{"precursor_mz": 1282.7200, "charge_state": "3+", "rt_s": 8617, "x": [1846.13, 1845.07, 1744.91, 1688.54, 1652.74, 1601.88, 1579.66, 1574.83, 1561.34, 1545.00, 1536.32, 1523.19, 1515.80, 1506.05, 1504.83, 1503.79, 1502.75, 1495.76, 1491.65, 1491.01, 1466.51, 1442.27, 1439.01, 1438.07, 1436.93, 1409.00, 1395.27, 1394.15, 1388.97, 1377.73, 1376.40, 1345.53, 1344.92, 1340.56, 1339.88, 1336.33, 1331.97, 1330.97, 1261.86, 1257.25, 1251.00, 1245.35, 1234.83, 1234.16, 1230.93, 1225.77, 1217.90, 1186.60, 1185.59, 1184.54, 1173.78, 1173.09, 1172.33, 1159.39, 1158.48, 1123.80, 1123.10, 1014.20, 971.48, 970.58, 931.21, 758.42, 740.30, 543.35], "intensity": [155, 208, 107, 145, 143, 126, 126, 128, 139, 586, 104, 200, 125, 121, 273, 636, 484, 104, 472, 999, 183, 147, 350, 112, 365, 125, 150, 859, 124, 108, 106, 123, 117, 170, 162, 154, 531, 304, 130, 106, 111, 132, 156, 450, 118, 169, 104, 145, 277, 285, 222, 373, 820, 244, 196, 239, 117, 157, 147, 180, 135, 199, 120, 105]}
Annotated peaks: y11 1503.79 | y12(2+) +K(+229.16) 931.21 | y17(2+) 1123.80 | y21(2+) 1331.97 | y23(2+) +VD 1439.01 | y25(2+) +PD 1545.00 | y27(2+) +SQ 1652.74 | y29(2+) +LA 1744.91 | b3 +(+229.16)-ELA 543.35 | b5 +SQ 758.42 | b7 +PD 970.58 | b9 +VD 1184.54 | b19(2+) 1172.33 | b29(3+) 1234.16 | b5-H2O 740.30 | y11 isotope 1504.83
Best candidate: (+229.16)-ELASQPDVDGFLVGGASLK(+229.16)PEFVDIIN(+0.98)AK(+229.16)Q (unlikely, 35%)

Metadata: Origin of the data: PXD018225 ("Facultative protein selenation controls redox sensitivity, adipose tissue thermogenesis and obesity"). Sample species: Mus musculus. The study developed a mass spectrometric method to detect selenium incorporated into proteins in place of sulfur, focusing on thermogenic adipose tissue in mice. It examined facultative selenocysteine incorporation at cysteine sites such as UCP1 C253 and the effect of dietary selenium supplementation. The protease used was trypsin. These are CID spectra acquired on LTQ Orbitrap Velos. Expect fragment mass errors of up to 0.5 m/z.